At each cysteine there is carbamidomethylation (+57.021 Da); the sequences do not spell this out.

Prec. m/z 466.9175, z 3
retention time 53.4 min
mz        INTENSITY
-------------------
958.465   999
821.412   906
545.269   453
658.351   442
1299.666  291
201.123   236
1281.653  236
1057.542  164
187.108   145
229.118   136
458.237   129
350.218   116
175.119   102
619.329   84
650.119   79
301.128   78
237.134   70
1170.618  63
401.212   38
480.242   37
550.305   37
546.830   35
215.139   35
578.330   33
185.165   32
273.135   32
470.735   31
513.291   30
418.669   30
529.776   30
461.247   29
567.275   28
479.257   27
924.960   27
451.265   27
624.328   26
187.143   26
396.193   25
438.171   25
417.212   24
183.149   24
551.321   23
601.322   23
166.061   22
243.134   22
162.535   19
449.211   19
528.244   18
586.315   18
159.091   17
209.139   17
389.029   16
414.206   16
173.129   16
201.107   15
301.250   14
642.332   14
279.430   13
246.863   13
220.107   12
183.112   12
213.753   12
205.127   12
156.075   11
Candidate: VEIVHYISGPER
Conf.: very strong
PTMs: none | Formula: C63H99N17O19 | Share of listed intensity explained: 81% | Bonds covered: 10 of 11 | Neutral mass: 1397.731 Da | Residues the ladder does not order: P10-E11
Peak annotations:
y(8) 958.465
y(7) 821.412
y(5) 545.269
y(6) 658.351
y(11) 1299.666
a(2) 201.123
y(11)-H2O 1281.653
y(9) 1057.542
b(2) 229.118
y(4) 458.237
internal IVH 350.218
y(1) 175.119
internal HY 301.128
internal VH 237.134
y(10) 1170.618
y(3) 401.212
internal EI-CO 215.139
b(5) 578.330
y(5)++ 273.135
y(8)-H2O++ 470.735
precursor-NH3+++ 461.247
internal EIVH 479.257
internal EI 243.134
y(5)-NH3 528.244
internal VH-CO 209.139

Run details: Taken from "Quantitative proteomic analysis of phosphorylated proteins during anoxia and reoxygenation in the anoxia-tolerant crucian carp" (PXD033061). This sample is of Carassius carassius origin. Conditions of this sample: material: brain; extract: phosphopeptides (TiO2 enrichment). Digest: trypsin. These spectra were measured on Q Exactive.